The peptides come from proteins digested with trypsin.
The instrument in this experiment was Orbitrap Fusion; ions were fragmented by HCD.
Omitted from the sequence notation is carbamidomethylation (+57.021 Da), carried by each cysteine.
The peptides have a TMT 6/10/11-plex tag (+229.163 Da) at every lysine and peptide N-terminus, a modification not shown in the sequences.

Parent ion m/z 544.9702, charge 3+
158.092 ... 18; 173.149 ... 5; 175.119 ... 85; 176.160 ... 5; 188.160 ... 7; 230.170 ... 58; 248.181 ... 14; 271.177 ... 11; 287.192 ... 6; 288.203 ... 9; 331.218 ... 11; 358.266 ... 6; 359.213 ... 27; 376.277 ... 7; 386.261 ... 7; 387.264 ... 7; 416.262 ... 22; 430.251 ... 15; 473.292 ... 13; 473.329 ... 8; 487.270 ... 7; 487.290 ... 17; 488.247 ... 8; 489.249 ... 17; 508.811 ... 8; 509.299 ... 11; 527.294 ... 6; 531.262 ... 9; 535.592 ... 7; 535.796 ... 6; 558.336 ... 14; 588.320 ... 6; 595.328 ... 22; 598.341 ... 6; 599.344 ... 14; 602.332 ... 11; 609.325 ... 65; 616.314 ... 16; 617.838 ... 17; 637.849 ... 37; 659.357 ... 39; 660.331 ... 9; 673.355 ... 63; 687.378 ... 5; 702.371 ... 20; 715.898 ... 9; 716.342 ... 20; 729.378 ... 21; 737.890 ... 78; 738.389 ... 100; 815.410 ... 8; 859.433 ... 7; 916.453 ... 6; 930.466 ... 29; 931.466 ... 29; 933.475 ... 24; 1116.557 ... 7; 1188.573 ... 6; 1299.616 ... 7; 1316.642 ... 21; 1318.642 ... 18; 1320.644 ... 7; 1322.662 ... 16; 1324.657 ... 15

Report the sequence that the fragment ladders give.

The precursor has m/z 544.9702 and charge 3+, which gives a neutral mass of 1631.889 Da.

In the y series, reading runs from the C-terminus and begins at water plus a proton (19.018):
y1 175.119: +156.101 = R
y2 288.203: +113.084 = L/I
y3 416.262: +128.059 = Q
y5 660.331: +244.069 = a gap consistent with D + E, or M(+15.99) + P
Taking the last y ion from MH+ leaves 972.57 = an unread stretch

The b-ion series, read from the N-terminus, with a start of 1.007 (one proton):
b1 359.213: +358.206 = E with the terminal +229.16
b2 430.251: +71.038 = A
b3 487.270: +57.019 = G
b4 616.314: +129.044 = E

From b 616.314, y 660.331 and the neutral mass: 357.26 = K(+229.16)

What the steps support is EAGEK<244.069>QLR; they leave the rest open. Each L may be isoleucine.

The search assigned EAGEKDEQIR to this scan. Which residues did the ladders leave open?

DE accounts for the 244.069 gap (calc. 244.070).
The whole peptide comes to 1631.888 Da, against 1631.889 measured.

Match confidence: confident
Explained peaks:
- y1, 175.119
- b7++, 609.325
- b8++, 673.355
- cleaved tag, 230.170
- internal-GEKD, 659.357
- y9++, 637.849
- b1, 359.213
- y3, 416.262
- y1-NH3, 158.092
- b5++, 487.290
- b4, 616.314
- b2, 430.251
- a1, 331.218
- y2-NH3, 271.177
- y8++, 602.332
- y6++, 509.299
- y2, 288.203
- y5, 660.331
- b3, 487.270
- a4, 588.320
- y4-H2O, 527.294
- b6-H2O++, 535.796